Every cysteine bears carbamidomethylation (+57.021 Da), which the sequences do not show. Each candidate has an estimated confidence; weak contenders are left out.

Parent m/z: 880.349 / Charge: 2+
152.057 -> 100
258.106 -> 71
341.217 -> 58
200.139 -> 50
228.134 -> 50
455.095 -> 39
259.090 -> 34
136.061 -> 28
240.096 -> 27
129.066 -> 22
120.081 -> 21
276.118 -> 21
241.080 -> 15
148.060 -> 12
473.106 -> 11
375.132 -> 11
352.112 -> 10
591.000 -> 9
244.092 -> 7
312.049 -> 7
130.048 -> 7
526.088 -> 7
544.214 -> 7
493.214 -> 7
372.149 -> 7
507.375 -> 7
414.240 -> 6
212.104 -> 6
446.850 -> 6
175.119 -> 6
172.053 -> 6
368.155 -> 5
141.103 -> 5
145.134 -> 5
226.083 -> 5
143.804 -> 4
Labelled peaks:
ion	m/z
y1	148.060
y2	276.118
b2	228.134
b3	341.217
y1-H2O	130.048
y2-H2O	258.106
y2-NH3	259.090
a2	200.139
internal-NE-H2O	226.083
internal-NE	244.092
internal-NEQ	372.149
internal-EMN	375.132
Suggested sequence: NILVS[Phospho]DMEMNEQQE
Confidence: good
Other contenders: none
PTMs: phosphorylation on S5 | Elemental formula: C67H111N18O31PS2 | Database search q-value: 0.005 | From protein: C-type mannose receptor 2 (MRC2, Q9UBG0) | Taxon: Homo sapiens | Measured neutral mass: 1758.683 Da | Order taken from the database: N1-I2, V4-Q12

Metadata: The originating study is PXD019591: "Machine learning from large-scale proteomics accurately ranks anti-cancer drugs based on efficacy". The analysed material came from Homo sapiens. Conditions of this sample: material: cancer cell line. Proteins were proteolysed with trypsin. Instrument of acquisition: Q Exactive Plus.